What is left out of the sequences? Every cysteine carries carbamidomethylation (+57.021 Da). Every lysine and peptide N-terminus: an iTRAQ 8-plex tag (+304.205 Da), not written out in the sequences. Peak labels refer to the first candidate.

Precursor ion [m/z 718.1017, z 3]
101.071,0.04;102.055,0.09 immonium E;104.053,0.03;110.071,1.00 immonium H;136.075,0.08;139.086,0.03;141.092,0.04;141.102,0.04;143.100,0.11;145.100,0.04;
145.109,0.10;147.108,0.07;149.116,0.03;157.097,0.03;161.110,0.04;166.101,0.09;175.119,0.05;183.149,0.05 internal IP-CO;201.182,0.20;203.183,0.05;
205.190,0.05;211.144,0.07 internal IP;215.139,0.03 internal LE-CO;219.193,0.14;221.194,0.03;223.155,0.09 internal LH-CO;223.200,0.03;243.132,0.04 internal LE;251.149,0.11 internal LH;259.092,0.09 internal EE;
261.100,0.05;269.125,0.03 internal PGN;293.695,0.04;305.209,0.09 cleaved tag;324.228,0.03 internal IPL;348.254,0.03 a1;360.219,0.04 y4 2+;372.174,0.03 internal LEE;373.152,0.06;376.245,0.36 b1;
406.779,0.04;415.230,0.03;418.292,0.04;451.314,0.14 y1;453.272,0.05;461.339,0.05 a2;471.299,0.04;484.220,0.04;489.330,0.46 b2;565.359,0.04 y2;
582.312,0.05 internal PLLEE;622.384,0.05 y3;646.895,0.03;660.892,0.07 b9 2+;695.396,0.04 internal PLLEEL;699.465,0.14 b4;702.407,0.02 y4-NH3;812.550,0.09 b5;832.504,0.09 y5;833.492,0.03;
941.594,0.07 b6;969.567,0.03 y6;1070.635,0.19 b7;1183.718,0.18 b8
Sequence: AIPLLEELHLPGNK
Estimated probability: 0.99
Modifications: only the fixed ones
Error: -2.1 ppm
Cleavages seen: 12 of 13
From protein: Leucine-rich alpha-2-glycoprotein (Q5EWY4)
Residues: 77-90
Organism: Ctenopharyngodon idella
Precursor neutral mass: 2151.283 Da
Residues whose order the peaks leave open: P3-L4

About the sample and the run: Enzymatic digestion was performed using trypsin. What were the spectra measured on? Q Exactive.